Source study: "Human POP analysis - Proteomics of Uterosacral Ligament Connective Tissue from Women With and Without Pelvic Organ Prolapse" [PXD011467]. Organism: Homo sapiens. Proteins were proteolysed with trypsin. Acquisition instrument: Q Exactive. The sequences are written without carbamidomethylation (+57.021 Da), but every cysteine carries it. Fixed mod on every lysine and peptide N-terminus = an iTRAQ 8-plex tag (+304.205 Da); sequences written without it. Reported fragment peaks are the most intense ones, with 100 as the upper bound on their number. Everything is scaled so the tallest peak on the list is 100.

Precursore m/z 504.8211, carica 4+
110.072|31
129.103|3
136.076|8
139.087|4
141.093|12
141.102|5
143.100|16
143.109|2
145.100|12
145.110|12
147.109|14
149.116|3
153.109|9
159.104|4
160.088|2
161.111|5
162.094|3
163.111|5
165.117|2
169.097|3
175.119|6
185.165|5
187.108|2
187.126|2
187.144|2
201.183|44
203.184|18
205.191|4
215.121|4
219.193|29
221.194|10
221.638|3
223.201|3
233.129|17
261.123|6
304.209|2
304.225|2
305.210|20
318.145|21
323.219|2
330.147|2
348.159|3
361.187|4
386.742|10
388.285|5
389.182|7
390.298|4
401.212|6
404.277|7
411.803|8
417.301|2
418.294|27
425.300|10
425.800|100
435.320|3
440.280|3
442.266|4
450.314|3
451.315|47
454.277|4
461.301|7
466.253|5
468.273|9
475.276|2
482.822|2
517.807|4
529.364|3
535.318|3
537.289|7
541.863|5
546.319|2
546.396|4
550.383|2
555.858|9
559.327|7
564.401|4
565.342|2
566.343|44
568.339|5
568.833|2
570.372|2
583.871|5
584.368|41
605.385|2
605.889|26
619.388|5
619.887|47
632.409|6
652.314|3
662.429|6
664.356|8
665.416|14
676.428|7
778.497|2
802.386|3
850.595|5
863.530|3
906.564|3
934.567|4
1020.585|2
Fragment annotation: 136.076 = imm Y, 305.210 = cleaved tag, 318.145 = int(PYG), 389.182 = int(PYGA), 390.298 = a1, 418.294 = b1, 425.800 = b2 2+, 451.315 = y1, 535.318 = y7 2+, 555.858 = b4 2+, 566.343 = y2, 584.368 = b5 2+, 619.887 = b6 2+, 665.416 = y3, 676.428 = b7 2+, 778.497 = y4, 850.595 = b2, 906.564 = y6
First choice: LKPYGALVDK, probability 0.99
Chemical formula: C73[13C]21H158N21[15N]3O23; Calculated monoisotopic mass: 2015.2547 Da; Precursor error: +0.3 ppm; Cleavages seen: 9 of 9; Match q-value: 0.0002; From protein: Collagen alpha-1(VI) chain (COL6A1, P12109); Residues: 52-61; Protein's organism: Homo sapiens; Observed mass: 2015.255 Da; Order taken from the database: none